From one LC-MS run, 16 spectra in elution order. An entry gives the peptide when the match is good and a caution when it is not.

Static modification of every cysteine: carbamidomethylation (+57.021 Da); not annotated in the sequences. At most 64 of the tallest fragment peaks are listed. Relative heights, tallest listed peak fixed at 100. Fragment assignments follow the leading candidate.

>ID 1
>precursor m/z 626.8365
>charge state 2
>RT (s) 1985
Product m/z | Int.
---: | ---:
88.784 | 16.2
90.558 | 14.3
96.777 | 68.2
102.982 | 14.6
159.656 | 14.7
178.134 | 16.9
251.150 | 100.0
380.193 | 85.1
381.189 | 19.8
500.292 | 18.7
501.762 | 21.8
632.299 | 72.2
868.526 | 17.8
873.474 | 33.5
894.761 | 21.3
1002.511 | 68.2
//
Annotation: 251.150 -> b2, 380.193 -> b3, 501.762 -> y9(2+), 632.299 -> y6, 873.474 -> y8, 1002.511 -> y9
Ranking:
#1 LHELKPSEGSR | 0.90
Modified residues: none; Source protein: Large ribosomal subunit protein uL15 (rplO, P19946); Organism: Bacillus subtilis

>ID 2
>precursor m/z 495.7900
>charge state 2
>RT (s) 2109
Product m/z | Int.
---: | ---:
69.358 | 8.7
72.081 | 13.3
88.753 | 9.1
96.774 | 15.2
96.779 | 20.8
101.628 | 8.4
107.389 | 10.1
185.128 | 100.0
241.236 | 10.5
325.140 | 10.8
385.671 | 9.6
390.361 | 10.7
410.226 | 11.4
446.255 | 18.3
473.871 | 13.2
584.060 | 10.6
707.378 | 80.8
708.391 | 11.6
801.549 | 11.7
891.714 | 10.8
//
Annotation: 72.081 -> immonium V, 185.128 -> b2, 707.378 -> y6
Ranking:
#1 AIVPSYGRK | 0.90
Modified residues: none; Source protein: Malate:quinone oxidoreductase (mqo, Q8XE45); Organism: Escherichia coli

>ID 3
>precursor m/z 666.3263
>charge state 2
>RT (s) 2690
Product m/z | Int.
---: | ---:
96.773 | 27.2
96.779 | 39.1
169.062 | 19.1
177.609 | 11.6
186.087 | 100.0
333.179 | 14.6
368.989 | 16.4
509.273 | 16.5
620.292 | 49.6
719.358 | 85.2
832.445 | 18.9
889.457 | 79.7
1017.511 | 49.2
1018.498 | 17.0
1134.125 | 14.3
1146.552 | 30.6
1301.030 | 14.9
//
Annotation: 169.062 -> b2-NH3, 186.087 -> b2, 333.179 -> y3, 509.273 -> y11(2+), 620.292 -> y6, 719.358 -> y7, 832.445 -> y8, 889.457 -> y9, 1017.511 -> y11, 1146.552 -> y12
Ranking:
#1 GQEGAGIVATDGEK | 0.99
Modified residues: none; Source protein: Amidophosphoribosyltransferase (purF, P00497); Organism: Bacillus subtilis

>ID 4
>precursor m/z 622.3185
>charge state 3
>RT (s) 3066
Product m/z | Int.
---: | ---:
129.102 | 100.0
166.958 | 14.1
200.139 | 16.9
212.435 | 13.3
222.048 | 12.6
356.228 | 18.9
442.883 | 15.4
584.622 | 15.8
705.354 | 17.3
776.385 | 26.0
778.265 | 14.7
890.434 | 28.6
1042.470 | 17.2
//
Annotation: 356.228 -> b3, 584.622 -> y15(3+), 705.354 -> y6, 776.385 -> y7, 890.434 -> y8
Ranking:
#1 LKNLYDEVNADESAKR | 0.90
Modified residues: none; Source protein: UPF0342 protein YheA (yheA, O07542); Organism: Bacillus subtilis

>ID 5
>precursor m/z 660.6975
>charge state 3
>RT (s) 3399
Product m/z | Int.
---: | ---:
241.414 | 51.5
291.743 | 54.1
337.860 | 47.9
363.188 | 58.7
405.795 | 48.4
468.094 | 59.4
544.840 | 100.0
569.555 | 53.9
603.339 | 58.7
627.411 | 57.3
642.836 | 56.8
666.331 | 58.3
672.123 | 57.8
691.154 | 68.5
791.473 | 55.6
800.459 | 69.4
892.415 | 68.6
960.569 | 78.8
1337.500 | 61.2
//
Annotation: 544.840 -> y11(2+), 603.339 -> y18(3+), 666.331 -> b7, 800.459 -> y16(2+), 892.415 -> b9, 960.569 -> y10
Ranking:
#1 TAHAGVEPEKGISAITIASK | 0.60

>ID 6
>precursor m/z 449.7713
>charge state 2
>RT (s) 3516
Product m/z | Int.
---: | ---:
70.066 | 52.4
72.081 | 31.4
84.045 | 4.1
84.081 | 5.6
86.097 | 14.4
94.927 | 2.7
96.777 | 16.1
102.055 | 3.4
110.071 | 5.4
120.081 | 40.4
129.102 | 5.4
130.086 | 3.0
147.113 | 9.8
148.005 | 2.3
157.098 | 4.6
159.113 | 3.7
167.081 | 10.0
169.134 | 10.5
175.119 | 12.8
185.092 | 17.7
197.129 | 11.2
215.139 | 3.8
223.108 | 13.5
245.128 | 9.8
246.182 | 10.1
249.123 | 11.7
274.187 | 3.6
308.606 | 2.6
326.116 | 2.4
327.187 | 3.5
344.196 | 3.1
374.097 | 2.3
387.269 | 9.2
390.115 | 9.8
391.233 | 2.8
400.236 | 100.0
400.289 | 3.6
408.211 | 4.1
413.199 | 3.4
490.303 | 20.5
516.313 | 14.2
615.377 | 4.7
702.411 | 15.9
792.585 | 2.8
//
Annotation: 70.066 -> immonium P, 72.081 -> immonium V, 84.045 -> immonium E-H2O, 86.097 -> immonium L/I, 102.055 -> immonium E, 157.098 -> int. PS-CO, 167.081 -> int. PS-H2O, 169.134 -> a2, 175.119 -> y1, 185.092 -> int. PS, 197.129 -> b2, 274.187 -> y2, 387.269 -> y3, 391.233 -> y7-H2O(2+), 400.236 -> y7(2+), 413.199 -> int. PSVE, 516.313 -> y4, 615.377 -> y5, 702.411 -> y6
Ranking:
#1 VPSVEIVR | 0.99
Modified residues: none; Source protein: Glutamate-1-semialdehyde 2,1-aminomutase (hemL, P30949); Organism: Bacillus subtilis

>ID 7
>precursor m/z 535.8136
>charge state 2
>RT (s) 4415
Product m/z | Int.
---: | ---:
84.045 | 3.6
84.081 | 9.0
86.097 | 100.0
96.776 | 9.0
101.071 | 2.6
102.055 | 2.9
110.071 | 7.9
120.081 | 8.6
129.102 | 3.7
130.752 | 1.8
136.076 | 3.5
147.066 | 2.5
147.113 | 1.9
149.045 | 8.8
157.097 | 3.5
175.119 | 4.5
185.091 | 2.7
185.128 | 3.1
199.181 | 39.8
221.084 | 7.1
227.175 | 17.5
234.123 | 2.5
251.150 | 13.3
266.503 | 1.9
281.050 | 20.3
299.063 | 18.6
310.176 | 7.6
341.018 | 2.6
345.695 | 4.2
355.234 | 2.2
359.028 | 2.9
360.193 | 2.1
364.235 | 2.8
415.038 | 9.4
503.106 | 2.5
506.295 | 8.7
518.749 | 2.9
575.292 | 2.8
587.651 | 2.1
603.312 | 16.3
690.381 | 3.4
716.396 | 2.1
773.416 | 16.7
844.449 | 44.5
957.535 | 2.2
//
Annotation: 84.045 -> immonium E-H2O, 86.097 -> immonium L/I, 102.055 -> immonium E, 175.119 -> y1, 185.128 -> int. IA, 199.181 -> a2, 227.175 -> b2, 355.234 -> b4, 603.312 -> y5, 716.396 -> y6, 773.416 -> y7, 844.449 -> y8, 957.535 -> y9
Ranking:
#1 IIAGLGELER | 0.99
Modified residues: none; Source protein: N-formyl-4-amino-5-aminomethyl-2-methylpyrimidine deformylase (ylmB, O31724); Organism: Bacillus subtilis

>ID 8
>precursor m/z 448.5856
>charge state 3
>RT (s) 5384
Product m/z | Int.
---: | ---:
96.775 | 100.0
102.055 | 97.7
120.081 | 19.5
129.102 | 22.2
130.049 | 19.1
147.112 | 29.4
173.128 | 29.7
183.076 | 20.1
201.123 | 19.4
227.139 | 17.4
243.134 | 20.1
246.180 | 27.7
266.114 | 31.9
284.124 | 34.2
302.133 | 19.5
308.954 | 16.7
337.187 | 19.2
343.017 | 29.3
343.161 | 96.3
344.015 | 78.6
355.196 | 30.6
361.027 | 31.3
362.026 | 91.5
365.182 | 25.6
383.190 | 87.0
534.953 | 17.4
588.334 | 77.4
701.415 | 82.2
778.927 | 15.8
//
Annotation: 102.055 -> a1, 129.102 -> y1-H2O, 147.112 -> y1, 183.076 -> b2-H2O, 246.180 -> y2, 284.124 -> b3-H2O, 302.133 -> b3, 343.161 -> int. LND, 383.190 -> b4-H2O, 588.334 -> y5, 701.415 -> y6
Ranking:
#1 EATVLELNDLVK | 0.90
Modified residues: none; Source protein: Large ribosomal subunit protein bL12 (rplL, P02394); Organism: Bacillus subtilis

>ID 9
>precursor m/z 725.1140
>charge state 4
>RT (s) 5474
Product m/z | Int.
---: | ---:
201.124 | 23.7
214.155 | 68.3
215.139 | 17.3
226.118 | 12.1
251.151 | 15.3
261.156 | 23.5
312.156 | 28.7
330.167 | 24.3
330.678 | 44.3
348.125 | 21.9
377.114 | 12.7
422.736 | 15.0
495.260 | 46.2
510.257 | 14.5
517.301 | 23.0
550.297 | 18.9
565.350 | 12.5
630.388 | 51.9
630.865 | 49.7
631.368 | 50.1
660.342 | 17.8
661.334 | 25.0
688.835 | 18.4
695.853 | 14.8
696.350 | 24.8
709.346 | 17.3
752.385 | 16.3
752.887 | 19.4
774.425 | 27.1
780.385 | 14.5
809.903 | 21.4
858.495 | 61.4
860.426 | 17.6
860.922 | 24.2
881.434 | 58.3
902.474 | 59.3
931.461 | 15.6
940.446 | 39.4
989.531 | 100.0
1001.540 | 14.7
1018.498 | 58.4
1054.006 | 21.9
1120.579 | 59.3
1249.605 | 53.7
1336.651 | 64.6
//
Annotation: 214.155 -> a2, 251.151 -> int. LH, 261.156 -> y2, 312.156 -> int. TDI-H2O, 330.167 -> int. TDI, 330.678 -> b6-H2O(2+), 377.114 -> int. CTD, 422.736 -> b8-H2O(2+), 495.260 -> y4, 660.342 -> b6-H2O, 661.334 -> b6-NH3, 688.835 -> b13-H2O(2+), 695.853 -> y12(2+), 696.350 -> y12(2+) isotope, 709.346 -> y6, 752.385 -> y13(2+), 752.887 -> y13(2+) isotope, 774.425 -> b7-NH3, 780.385 -> y7, 809.903 -> y14(2+), 860.426 -> y15(2+), 860.922 -> y15(2+) isotope, 881.434 -> y8, 902.474 -> b9-NH3, 931.461 -> b17-H2O(2+), 940.446 -> y16(2+), 1001.540 -> b10-NH3, 1018.498 -> y9, 1054.006 -> y19(2+)
Ranking:
#1 QIGELHLAGVCTDICVLHTAVDAYNK | 0.90
Modified residues: only the fixed ones; Source protein: Uncharacterized isochorismatase family protein PncA (pncA, O32091); Organism: Bacillus subtilis

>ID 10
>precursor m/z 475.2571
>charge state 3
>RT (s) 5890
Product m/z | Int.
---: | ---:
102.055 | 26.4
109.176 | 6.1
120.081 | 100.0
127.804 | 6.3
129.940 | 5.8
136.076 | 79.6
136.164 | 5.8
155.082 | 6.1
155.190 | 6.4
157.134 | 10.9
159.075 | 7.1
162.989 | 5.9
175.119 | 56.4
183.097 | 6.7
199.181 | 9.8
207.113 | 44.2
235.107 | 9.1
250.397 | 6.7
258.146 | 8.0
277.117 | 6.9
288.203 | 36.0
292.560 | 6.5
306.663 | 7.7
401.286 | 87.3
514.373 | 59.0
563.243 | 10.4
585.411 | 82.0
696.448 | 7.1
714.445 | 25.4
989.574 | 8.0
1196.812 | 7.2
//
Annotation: 102.055 -> immonium E, 120.081 -> immonium F, 136.076 -> immonium Y, 175.119 -> y1, 207.113 -> a2, 235.107 -> b2, 277.117 -> int. FE, 288.203 -> y2, 401.286 -> y3, 514.373 -> y4, 563.243 -> b6, 585.411 -> y5, 696.448 -> y6-H2O, 714.445 -> y6, 989.574 -> y9
Ranking:
#1 AYEAGAFEAILLR | 0.99
Modified residues: none; Source protein: D-alanine aminotransferase (dat, O07597); Organism: Bacillus subtilis

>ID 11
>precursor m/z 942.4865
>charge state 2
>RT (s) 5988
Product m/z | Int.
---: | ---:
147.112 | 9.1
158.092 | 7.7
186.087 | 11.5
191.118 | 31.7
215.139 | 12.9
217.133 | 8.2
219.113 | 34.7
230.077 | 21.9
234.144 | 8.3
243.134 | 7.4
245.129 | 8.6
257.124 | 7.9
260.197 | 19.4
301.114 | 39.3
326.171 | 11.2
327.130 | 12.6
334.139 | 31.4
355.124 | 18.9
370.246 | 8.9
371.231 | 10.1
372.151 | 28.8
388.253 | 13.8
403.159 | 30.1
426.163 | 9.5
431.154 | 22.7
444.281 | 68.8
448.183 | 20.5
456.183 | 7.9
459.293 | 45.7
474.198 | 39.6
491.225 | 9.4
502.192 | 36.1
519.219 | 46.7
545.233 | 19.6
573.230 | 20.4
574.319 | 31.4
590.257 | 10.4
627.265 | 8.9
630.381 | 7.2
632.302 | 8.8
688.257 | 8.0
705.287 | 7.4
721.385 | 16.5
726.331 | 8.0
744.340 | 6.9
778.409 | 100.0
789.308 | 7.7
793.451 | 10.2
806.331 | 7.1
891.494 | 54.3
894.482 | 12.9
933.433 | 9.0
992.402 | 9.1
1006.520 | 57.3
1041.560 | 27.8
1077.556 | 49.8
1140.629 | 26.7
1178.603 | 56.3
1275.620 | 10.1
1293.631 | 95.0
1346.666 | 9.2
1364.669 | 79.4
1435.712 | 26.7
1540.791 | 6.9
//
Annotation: 147.112 -> y1, 215.139 -> a2, 234.144 -> y2, 243.134 -> b2, 326.171 -> b3-H2O, 444.281 -> y4, 627.265 -> b6-H2O, 630.381 -> y6, 726.331 -> b7-H2O, 744.340 -> b7, 793.451 -> y7, 1041.560 -> y9, 1140.629 -> y10, 1540.791 -> y14
Ranking:
#1 ELTADDVVFTYSVPLSK | 0.99
Modified residues: none; Source protein: Oligopeptide-binding protein AppA (appA, P42061); Organism: Bacillus subtilis
Likely also present: FADNAADTADIGFDAQLK (2+), giving 219.113 -> b2, 260.197 -> y2, 334.139 -> b3, 388.253 -> y3, 448.183 -> b4, 459.293 -> y4, 519.219 -> b5, 574.319 -> y5, 590.257 -> b6, 705.287 -> b7, 721.385 -> y6, 778.409 -> y7, 806.331 -> b8, 891.494 -> y8, 1006.520 -> y9, 1077.556 -> y10, 1178.603 -> y11, 1293.631 -> y12, 1364.669 -> y13, 1435.712 -> y14

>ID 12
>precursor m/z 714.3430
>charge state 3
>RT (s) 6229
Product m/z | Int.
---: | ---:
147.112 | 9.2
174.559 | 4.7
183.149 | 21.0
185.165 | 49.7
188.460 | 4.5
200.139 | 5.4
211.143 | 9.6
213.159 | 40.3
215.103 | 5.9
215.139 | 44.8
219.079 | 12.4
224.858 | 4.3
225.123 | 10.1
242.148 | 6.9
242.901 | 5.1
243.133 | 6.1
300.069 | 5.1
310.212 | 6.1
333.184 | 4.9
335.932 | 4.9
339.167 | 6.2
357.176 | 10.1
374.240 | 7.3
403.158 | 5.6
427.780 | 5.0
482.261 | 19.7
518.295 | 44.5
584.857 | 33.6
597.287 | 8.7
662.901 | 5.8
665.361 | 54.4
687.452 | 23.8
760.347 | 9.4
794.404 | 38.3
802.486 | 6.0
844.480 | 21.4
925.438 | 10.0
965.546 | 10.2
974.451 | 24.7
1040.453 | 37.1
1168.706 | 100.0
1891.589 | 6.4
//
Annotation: 147.112 -> y1, 215.139 -> a2, 225.123 -> b2-H2O, 243.133 -> b2, 310.212 -> int. PIV, 333.184 -> y7(2+), 374.240 -> y4, 482.261 -> int. PIVGD, 518.295 -> y6, 597.287 -> int. PIVGDD, 665.361 -> y7, 794.404 -> y8, 925.438 -> y9
Ranking:
#1 EIPIVGDDYVDMEFGSGAVK | 0.90
Modified residues: none; Source protein: Valine--tRNA ligase (valS, Q05873); Organism: Bacillus subtilis

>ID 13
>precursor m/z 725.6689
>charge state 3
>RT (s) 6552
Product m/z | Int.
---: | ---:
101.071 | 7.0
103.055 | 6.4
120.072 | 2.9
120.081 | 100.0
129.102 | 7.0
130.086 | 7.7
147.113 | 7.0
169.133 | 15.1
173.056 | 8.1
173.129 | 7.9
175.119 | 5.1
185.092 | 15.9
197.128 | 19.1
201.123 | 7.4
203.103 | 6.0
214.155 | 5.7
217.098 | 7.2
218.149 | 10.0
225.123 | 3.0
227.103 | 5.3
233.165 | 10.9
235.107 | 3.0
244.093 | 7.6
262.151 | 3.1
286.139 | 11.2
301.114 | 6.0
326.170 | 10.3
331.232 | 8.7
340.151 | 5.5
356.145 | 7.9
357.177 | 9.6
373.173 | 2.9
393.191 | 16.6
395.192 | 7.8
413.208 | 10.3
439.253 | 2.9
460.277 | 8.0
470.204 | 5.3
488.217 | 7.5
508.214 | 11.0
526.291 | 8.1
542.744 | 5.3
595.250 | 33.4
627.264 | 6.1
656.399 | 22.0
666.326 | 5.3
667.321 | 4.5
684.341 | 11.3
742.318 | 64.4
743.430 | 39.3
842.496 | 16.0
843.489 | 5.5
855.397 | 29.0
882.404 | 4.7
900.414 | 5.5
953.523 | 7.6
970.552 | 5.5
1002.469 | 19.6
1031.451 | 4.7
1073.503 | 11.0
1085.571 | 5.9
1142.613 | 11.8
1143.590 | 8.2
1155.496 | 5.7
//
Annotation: 120.081 -> immonium F, 173.056 -> int. GD, 175.119 -> y1, 185.092 -> b2-H2O, 203.103 -> b2, 217.098 -> int. FS-H2O, 227.103 -> int. PE, 235.107 -> int. FS, 262.151 -> y2, 286.139 -> b3-H2O, 356.145 -> int. PEE, 373.173 -> int. VGDT, 393.191 -> y3, 508.214 -> y4, 595.250 -> y5, 627.264 -> int. PEEVGD, 742.318 -> y6, 855.397 -> y7, 1002.469 -> y8, 1031.451 -> b10, 1073.503 -> y9
Ranking:
#1 TTTPEEVGDTAAFLFSDMSR | 0.99
Modified residues: none; Source protein: Enoyl-[acyl-carrier-protein] reductase [NADH] FabI (fabI, P54616); Organism: Bacillus subtilis
Likely also present: QLDMPVFSLGDQVSPVEIAK (3+), giving 147.113 -> y1, 218.149 -> y2, 331.232 -> y3, 357.177 -> b3, 460.277 -> y4, 488.217 -> b4, 656.399 -> y6, 684.341 -> b6, 743.430 -> y7, 842.496 -> y8, 970.552 -> y9

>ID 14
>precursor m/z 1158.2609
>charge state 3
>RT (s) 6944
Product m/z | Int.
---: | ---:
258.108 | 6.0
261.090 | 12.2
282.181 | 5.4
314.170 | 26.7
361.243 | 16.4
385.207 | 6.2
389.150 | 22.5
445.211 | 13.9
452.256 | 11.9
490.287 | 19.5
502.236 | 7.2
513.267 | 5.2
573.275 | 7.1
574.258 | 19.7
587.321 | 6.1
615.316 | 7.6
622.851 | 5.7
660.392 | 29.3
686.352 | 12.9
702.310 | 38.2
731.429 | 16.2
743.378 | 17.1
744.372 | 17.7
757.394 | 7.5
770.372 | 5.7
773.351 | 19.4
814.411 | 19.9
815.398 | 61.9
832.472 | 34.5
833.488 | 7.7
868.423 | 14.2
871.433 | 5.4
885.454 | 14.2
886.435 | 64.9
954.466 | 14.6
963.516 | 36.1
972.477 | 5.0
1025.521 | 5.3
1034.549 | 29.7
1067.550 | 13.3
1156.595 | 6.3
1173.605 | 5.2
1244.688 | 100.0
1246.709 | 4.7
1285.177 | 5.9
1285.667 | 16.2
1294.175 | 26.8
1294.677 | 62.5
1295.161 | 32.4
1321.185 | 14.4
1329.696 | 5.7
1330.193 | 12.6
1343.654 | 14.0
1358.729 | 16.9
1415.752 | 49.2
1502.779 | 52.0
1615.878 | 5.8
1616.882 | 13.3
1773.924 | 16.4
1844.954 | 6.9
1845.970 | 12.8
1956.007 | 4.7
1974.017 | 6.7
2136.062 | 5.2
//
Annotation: 258.108 -> int. EQ, 261.090 -> int. ME, 282.181 -> int. IAP, 314.170 -> b3, 361.243 -> y3, 389.150 -> int. MEQ, 445.211 -> b4, 490.287 -> y4, 574.258 -> b5, 615.316 -> int. PSGPIY, 622.851 -> y12(2+), 660.392 -> y6, 702.310 -> b6, 731.429 -> y7, 743.378 -> y15-NH3(2+), 815.398 -> b7, 832.472 -> y8, 868.423 -> b8-H2O, 886.435 -> b8, 963.516 -> y9, 1034.549 -> y10, 1173.605 -> y23(2+), 1244.688 -> y12, 1285.177 -> y26-H2O(2+), 1285.667 -> y26-NH3(2+), 1294.175 -> y26(2+), 1294.677 -> y26(2+) isotope, 1321.185 -> y27-NH3(2+), 1329.696 -> y27(2+), 1330.193 -> y27(2+) isotope, 1358.729 -> y13, 1415.752 -> y14, 1502.779 -> y15, 1615.878 -> y16, 1773.924 -> y18, 1844.954 -> y19, 1845.970 -> y19 isotope, 1956.007 -> y20-NH3, 2136.062 -> y21
Ranking:
#1 AEIMEQIAPSGPIYQAGTLSGNPLAMTAGLETLK | 0.99
Modified residues: none; Source protein: Glutamate-1-semialdehyde 2,1-aminomutase (hemL, P30949); Organism: Bacillus subtilis

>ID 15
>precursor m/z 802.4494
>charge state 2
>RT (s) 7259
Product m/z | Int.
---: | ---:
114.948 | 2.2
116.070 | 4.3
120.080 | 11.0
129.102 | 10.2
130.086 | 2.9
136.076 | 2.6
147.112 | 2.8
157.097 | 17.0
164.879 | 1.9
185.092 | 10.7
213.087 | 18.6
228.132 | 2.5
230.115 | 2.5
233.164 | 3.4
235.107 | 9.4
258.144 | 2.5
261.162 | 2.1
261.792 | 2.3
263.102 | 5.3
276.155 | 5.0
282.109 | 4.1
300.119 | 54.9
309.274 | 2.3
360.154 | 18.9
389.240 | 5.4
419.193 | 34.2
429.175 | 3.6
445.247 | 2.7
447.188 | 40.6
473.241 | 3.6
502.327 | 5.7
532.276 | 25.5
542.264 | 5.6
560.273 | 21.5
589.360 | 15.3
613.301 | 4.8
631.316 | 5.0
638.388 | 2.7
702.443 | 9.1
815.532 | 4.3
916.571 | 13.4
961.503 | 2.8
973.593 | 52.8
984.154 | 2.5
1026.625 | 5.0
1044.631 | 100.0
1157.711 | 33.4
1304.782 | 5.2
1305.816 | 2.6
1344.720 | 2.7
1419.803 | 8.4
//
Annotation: 120.080 -> immonium F, 129.102 -> y1-H2O, 130.086 -> y1-NH3, 147.112 -> y1, 157.097 -> a2, 185.092 -> b2, 213.087 -> int. PD, 230.115 -> int. AGT, 233.164 -> int. FI-CO, 235.107 -> int. DF-CO, 258.144 -> y2-H2O, 261.162 -> int. FI, 263.102 -> int. DF, 276.155 -> y2, 282.109 -> b3-H2O, 300.119 -> b3, 360.154 -> int. PDF, 389.240 -> y3, 419.193 -> a4, 429.175 -> b4-H2O, 447.188 -> b4, 473.241 -> int. PDFI, 502.327 -> y4, 532.276 -> a5, 542.264 -> b5-H2O, 560.273 -> b5, 589.360 -> y5, 613.301 -> b6-H2O, 631.316 -> b6, 702.443 -> y6, 815.532 -> y7, 916.571 -> y8, 973.593 -> y9, 1026.625 -> y10-H2O, 1044.631 -> y10, 1157.711 -> y11, 1304.782 -> y12, 1419.803 -> y13
Ranking:
#1 SPDFIAGTLLSLLEK | 0.99
Modified residues: none; Source protein: Benzil reductase ((S)-benzoin forming) (yueD, O32099); Organism: Bacillus subtilis

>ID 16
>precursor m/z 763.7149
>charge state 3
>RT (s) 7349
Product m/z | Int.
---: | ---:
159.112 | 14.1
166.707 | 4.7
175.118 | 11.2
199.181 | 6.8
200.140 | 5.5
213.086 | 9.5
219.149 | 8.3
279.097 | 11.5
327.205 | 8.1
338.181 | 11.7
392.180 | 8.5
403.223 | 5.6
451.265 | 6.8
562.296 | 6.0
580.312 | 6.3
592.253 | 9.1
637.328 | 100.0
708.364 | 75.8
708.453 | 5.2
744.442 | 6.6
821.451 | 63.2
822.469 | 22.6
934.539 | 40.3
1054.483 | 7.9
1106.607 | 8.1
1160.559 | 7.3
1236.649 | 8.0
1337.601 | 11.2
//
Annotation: 175.118 -> y1, 279.097 -> b2, 338.181 -> y2, 392.180 -> b3, 451.265 -> y3, 562.296 -> y4-H2O, 580.312 -> y4, 592.253 -> b5, 637.328 -> y5, 708.364 -> y6, 821.451 -> y7, 934.539 -> y8, 1106.607 -> y10, 1337.601 -> b12-H2O
Ranking:
#1 YDLAEDFSIETAIIAGELYR | 0.99
Modified residues: none; Source protein: General stress protein 16U (yceD, P80875); Organism: Bacillus subtilis

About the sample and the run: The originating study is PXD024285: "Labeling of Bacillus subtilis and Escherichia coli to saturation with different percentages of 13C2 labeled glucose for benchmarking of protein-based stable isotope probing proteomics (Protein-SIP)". The study's record names Escherichia coli and Bacillus subtilis subsp. subtilis 6051-HGW. Conditions of this sample: strain: ATCC 6051; material: cells; medium: Bacillus minimal medium with glucose; treatment: glucose-2-13C labeling; dose: 0% 13C2 glucose (natural abundance). Protein digestion was performed with trypsin. Acquired on Q Exactive Plus with HCD.